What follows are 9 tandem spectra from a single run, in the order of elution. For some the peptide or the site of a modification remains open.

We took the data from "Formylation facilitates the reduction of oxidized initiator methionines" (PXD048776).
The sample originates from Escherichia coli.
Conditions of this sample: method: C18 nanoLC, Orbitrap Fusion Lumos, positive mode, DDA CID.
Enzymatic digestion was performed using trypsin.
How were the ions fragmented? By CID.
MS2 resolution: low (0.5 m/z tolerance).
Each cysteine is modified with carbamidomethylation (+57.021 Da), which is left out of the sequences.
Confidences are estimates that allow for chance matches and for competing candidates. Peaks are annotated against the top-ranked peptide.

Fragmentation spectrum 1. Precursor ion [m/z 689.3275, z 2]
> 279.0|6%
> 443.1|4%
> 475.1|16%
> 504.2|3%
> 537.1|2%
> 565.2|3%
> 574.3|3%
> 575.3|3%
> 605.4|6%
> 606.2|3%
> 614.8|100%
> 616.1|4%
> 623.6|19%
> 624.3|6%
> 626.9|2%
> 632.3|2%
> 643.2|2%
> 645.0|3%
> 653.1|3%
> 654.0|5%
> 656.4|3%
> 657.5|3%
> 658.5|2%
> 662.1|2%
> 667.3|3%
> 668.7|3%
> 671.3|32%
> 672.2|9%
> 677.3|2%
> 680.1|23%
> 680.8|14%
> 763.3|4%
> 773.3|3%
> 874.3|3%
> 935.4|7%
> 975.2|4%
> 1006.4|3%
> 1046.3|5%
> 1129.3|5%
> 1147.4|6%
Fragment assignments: b5+ at 443.1; y5+ at 504.2; b8+ at 672.2; precursor-H2O++ at 680.1; y8+ at 763.3; b9+ at 773.3; b10+ at 874.3; y10+ at 935.4; b11+ at 975.2; y11+ at 1006.4; b12+ at 1046.3; b13-H2O+ at 1129.3; b13+ at 1147.4
Interpretation: ANDAAGDGTTTATVL (99%)
Modifications: none; Precursor error: -1.1 ppm; Bond coverage: 9 of 14; Specificity: one end was not made by the enzyme

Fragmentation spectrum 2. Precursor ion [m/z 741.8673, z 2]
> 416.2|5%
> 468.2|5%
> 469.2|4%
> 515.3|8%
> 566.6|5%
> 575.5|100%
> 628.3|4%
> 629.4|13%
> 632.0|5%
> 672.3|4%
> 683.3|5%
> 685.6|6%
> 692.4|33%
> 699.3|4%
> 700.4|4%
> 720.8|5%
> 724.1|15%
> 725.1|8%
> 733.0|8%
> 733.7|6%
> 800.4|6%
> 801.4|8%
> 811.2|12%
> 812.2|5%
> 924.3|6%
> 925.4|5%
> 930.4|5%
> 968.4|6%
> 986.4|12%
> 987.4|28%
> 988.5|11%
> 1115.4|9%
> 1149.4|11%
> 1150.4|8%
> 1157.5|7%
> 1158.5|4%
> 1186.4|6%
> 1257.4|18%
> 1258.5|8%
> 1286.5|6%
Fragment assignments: y10++ at 575.5; y11++ at 632.0; b6+ at 672.3; y6+ at 724.1; y6+ iso1 at 725.1; precursor-H2O++ at 733.0; y7+ at 811.2; y7+ iso1 at 812.2; y8+ at 924.3; y10+ at 1149.4; y10+ iso1 at 1150.4
Interpretation: YGIPQISTGDM[Dioxidation]LR (80%); alternatively another sequence or form (20%)

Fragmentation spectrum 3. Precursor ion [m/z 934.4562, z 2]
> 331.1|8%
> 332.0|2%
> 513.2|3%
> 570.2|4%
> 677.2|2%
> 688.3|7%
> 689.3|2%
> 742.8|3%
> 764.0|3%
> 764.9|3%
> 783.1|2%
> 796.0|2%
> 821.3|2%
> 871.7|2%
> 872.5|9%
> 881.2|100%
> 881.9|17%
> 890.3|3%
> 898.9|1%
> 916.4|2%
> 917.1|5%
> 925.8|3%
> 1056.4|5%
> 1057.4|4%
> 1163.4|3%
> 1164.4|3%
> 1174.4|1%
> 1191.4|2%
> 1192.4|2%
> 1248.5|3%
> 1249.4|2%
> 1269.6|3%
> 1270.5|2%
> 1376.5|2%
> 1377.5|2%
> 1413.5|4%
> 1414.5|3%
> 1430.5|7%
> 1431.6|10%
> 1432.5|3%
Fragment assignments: b7-NH3+ at 688.3; b7-NH3+ iso1 at 689.3; y8-H2O+ at 872.5; y8+ at 890.3; y10+ at 1163.4; y10+ iso1 at 1164.4; b11-NH3+ at 1174.4; b11+ at 1191.4; b11+ iso1 at 1192.4; b12+ at 1248.5; b12+ iso1 at 1249.4; y13+ at 1376.5; y13+ iso1 at 1377.5
Interpretation: YNTLGGVCLNVGCIP[Oxidation]SK (25%); alternatively another sequence or form (75%)

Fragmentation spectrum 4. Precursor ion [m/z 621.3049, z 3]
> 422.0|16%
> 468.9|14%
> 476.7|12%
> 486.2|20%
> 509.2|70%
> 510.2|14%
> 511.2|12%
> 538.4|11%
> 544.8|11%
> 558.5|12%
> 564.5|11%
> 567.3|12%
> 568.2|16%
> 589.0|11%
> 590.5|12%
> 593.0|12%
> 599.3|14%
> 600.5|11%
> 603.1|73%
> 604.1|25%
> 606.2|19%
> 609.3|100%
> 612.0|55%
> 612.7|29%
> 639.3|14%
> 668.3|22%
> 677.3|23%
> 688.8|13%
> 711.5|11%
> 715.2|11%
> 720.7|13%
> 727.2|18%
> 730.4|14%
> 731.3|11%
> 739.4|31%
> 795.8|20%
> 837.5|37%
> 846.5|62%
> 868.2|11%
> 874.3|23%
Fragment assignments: y4+ at 422.0; b5+ at 486.2; y5+ at 509.2; y5+ iso1 at 510.2; b12++ at 568.2; b13++ at 677.3; y13++ at 688.8; b8+ at 715.2; y6+ at 727.2; y14++ at 739.4; y15++ at 795.8; y16-H2O++ at 837.5; y16++ at 846.5; y7+ at 874.3
Interpretation: GITITSAATTAFW[Dioxidation]SGM[Oxidation]AK (90%)
Modifications: dioxidation on W13 and oxidation on M16; Precursor error: +0.1 ppm; Bond coverage: 9 of 17

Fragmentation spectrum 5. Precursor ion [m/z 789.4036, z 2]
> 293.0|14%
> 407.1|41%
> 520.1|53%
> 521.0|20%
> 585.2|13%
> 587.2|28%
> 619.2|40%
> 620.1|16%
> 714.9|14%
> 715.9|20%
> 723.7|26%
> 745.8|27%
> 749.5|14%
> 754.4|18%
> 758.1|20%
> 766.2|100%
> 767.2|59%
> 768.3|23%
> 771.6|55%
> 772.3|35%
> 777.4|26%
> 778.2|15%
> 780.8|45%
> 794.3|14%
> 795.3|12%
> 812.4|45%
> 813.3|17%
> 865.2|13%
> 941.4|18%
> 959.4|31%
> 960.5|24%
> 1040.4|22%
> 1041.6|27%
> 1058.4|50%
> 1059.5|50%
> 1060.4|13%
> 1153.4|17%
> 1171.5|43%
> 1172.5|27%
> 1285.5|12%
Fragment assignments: y2+ at 293.0; y3+ at 407.1; y4+ at 520.1; y4+ iso1 at 521.0; y5+ at 619.2; y5+ iso1 at 620.1; y12-H2O++ at 715.9; y6+ at 766.2; y6+ iso1 at 767.2; b7-H2O+ at 794.3; b7+ at 812.4; b7+ iso1 at 813.3; y7+ at 865.2; b8-H2O+ at 941.4; b8+ at 959.4; b8+ iso1 at 960.5; b9-H2O+ at 1040.4; b9+ at 1058.4; b10+ at 1171.5; b10+ iso1 at 1172.5; b11+ at 1285.5
Interpretation: EKLDNLVFVINCN (99%)
Modifications: only the fixed ones; Precursor error: +0.5 ppm; Bond coverage: 6 of 12; Specificity: one end was not made by the enzyme

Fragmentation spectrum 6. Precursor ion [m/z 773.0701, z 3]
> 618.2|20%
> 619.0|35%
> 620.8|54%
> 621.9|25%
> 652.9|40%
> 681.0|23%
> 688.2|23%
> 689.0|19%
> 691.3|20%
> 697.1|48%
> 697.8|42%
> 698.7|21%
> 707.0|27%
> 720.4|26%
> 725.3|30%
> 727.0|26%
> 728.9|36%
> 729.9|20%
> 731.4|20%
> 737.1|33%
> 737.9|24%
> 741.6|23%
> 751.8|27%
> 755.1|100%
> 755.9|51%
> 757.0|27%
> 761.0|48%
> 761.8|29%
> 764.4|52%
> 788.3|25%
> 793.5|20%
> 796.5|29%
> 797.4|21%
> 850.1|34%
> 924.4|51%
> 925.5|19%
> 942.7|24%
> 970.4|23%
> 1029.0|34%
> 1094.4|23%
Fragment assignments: y12++ at 697.1; b7+ at 725.3; y6+ at 737.1; b8+ or y14++ at 796.5; b9+ at 924.4; b9+ iso1 at 925.5; b19++ at 1029.0; y9+ at 1094.4
Interpretation: VLAEQALAQPTTDELM[Dioxidation]TLVNK (40%); alternatively another sequence or form (60%)

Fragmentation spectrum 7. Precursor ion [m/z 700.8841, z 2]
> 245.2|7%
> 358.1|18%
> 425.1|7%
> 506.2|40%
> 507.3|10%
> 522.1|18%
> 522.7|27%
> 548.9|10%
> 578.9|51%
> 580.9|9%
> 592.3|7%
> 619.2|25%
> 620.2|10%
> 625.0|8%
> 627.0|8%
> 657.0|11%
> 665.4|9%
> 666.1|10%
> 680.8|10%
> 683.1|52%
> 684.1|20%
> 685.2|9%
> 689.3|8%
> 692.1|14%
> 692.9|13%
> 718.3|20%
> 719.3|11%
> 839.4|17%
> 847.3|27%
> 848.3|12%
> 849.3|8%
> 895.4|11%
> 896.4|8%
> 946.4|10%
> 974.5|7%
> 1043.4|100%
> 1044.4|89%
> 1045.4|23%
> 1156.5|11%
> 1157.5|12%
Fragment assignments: b2+ at 245.2; b3+ at 358.1; y4+ at 506.2; y4+ iso1 at 507.3; y9++ at 522.1; y10++ at 578.9; y5+ at 619.2; y5+ iso1 at 620.2; precursor-H2O++ at 692.1; y6+ at 718.3; y6+ iso1 at 719.3; y7+ at 847.3; y7+ iso1 at 848.3; b8+ at 895.4; b8+ iso1 at 896.4; y8+ at 946.4; y9+ at 1043.4; y10+ at 1156.5
Interpretation: FPLPVEVIP[Oxidation]M[Oxidation]AR (70%); alternatively another sequence or form (30%)

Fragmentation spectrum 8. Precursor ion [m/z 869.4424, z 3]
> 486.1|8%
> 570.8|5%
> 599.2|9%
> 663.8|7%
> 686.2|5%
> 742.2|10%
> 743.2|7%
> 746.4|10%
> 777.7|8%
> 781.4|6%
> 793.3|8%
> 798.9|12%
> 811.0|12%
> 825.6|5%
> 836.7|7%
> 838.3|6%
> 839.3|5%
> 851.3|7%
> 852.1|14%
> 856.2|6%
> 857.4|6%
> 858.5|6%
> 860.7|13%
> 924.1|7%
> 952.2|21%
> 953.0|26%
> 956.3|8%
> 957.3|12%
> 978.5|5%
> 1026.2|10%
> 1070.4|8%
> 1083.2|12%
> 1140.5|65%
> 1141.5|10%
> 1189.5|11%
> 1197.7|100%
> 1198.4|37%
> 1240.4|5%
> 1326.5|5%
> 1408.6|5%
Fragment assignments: b7-H2O+ at 742.2; y14++ at 746.4; y22+++ at 798.9; y15++ at 811.0; y23+++ at 836.7; y8+ at 857.4; y17++ at 924.1; y18++ at 953.0; y19++ at 1026.2; y20++ at 1083.2; y21++ at 1140.5; y22++ at 1197.7
Interpretation: VINDNFGIIEGLM[Dioxidation]TTVHATTATQK (35%); alternatively another sequence or form (65%)

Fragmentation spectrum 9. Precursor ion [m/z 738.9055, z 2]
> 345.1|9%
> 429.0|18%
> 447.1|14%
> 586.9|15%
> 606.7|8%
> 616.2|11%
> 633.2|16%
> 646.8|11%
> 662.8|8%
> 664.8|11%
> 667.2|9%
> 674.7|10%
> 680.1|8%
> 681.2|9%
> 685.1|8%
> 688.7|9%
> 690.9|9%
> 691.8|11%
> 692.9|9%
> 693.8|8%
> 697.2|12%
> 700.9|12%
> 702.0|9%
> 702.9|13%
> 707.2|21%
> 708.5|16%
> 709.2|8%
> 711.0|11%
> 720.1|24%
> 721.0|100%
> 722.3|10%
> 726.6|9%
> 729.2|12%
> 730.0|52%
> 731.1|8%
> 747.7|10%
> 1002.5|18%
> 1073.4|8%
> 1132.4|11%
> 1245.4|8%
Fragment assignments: y3+ at 345.1; a4+ at 447.1; y6+ at 616.2; b6+ at 633.2; y7-H2O+ at 697.2; precursor-H2O++ at 730.0; y10+ at 1002.5; y11+ at 1073.4; b11+ at 1132.4; b12+ at 1245.4
Interpretation: [Delta:H(2)C(2)]-YTLAGTEVSALLGR (35%); alternatively another sequence or form (65%)